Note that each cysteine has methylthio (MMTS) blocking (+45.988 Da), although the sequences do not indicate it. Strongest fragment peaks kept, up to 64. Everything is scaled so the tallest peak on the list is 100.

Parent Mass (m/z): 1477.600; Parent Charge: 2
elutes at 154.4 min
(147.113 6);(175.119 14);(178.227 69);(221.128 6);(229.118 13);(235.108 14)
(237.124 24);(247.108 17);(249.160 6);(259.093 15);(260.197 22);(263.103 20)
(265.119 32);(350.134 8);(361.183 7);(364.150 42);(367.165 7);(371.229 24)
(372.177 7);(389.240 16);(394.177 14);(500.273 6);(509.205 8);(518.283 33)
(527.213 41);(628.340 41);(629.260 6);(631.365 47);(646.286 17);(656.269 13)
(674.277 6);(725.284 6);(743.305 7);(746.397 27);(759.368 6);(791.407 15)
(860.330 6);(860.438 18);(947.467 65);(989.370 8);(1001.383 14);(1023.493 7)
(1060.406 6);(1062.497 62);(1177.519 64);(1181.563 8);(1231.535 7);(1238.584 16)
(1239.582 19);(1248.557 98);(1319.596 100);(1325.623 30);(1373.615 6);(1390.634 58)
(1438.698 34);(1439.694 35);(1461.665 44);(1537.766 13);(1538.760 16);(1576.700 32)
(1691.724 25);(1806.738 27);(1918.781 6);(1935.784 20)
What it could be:
- YTFDFSEEEDDDAAAADDSNDLEELK | almost certain
PTMs: none
Matched intensity: 75%
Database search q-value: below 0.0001
Protein match: DNA topoisomerase 2-beta (Top2b, Q64511)
Protein's organism: Mus musculus
Neutral mass: 2953.185 Da
Residues whose order the peaks leave open: Y1-T2, F3-D4, S6-E8
Labelled peaks: 147.113: y1+ | 260.197: y2+ | 389.240: y3+ | 518.283: y4+ | 631.365: y5+ | 746.397: y6+ | 860.438: y7+ | 947.467: y8+ | 1062.497: y9+ | 1177.519: y10+ | 1248.557: y11+ | 1319.596: y12+ | 1390.634: y13+ | 1461.665: y14+ | 1576.700: y15+ | 1691.724: y16+ | 1806.738: y17+ | 1935.784: y18+ | 265.119: b2+ | 527.213: b4+ | 674.277: b5+ | 371.229: y3-H2O+ | 500.273: y4-H2O+ | 1231.535: y11-NH3+ | 1373.615: y13-NH3+ | 1918.781: y18-NH3+ | 247.108: b2-H2O+ | 394.177: b3-H2O+ | 509.205: b4-H2O+ | 656.269: b5-H2O+ | 743.305: b6-H2O+ | 1001.383: b8-H2O+ | 237.124: a2+ | 646.286: a5+ | 229.118: int DL | 235.108: int FS | 259.093: int EE | 263.103: int FD | 350.134: int DFS | 364.150: int TFD | 372.177: int LEE

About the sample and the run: The sample originates from Mus musculus. Recorded for this sample: strain: TSGFP trophoblast stem cell line; material: trophoblast stem cells; genotype: Tbl1x-3xFlag overexpression; treatment: PD0325901; dose: 3 µM; extract: anti-FLAG co-immunoprecipitation of nuclear extract, on-bead digest; method: Orbitrap Fusion Lumos. Digestion: trypsin. Which fragmentation method? HCD.